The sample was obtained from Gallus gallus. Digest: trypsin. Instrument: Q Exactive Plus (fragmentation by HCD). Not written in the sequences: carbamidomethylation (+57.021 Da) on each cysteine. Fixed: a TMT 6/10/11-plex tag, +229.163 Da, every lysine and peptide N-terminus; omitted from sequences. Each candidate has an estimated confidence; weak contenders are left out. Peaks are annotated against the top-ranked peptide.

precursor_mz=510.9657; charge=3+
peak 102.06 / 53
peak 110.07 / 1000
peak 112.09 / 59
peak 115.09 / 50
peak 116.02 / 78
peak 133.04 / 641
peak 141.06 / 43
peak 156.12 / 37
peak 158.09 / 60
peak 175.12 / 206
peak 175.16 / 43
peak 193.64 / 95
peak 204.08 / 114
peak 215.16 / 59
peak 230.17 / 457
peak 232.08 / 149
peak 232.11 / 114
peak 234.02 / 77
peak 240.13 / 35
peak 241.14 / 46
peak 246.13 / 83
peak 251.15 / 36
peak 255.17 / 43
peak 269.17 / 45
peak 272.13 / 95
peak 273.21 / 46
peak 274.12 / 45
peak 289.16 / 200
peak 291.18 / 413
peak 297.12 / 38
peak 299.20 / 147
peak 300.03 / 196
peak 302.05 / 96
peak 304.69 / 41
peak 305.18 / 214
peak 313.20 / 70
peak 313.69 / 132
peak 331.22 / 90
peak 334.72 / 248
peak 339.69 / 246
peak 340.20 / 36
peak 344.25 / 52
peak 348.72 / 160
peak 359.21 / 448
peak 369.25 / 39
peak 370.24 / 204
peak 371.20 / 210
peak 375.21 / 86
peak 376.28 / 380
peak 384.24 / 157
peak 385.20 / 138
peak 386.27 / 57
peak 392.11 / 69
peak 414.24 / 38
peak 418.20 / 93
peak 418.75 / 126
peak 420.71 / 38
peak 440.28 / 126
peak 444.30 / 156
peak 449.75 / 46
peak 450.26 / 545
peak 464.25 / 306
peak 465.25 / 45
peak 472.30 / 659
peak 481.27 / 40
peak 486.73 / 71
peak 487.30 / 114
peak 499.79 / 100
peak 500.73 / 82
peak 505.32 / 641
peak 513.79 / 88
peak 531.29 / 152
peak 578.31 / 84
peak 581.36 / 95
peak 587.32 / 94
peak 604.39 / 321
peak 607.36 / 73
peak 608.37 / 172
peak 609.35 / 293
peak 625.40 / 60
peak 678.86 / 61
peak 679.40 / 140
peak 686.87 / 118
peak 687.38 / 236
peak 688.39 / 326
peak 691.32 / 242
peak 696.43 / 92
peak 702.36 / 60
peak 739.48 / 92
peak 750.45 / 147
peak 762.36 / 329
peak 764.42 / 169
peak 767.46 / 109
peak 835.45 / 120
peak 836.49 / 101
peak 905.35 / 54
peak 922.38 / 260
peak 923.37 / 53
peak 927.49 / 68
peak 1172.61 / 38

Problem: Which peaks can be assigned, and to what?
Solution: 133.04 is imm. C(cam); 505.32 is y2; 230.17 is cleaved tag; 376.28 is y1; 604.39 is y3; 464.25 is b7 2+; 608.37 is b4-NH3; 764.42 is y4; 348.72 is b5 2+; 384.24 is b6 2+; 750.45 is b6-NH3; 679.40 is b5-NH3; 440.28 is b2-NH3; 835.45 is y5; 487.30 is y2-H2O; 767.46 is b6; 193.64 is b1 2+; 696.43 is b5; 739.48 is a6; 513.79 is b8 2+; 578.31 is b9 2+; 313.20 is b4 2+; 927.49 is b7; 625.40 is b4; 112.09 is imm. R-NH3; 386.27 is b1; 102.06 is imm. E; 269.17 is b3-NH3 2+; 304.69 is b4-NH3 2+; 340.20 is b5-NH3 2+; 240.13 is internal-APA

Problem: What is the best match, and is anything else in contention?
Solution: RAPAAACVEK 0.99
Looks chimeric with: ELHCACLENR/3 at m/z 510.92, with 175.12 is y1; 289.16 is y2; 418.20 is y3; 472.30 is b2; 531.29 is y4; 609.35 is b3; 691.32 is y5; 762.36 is y6; 922.38 is y7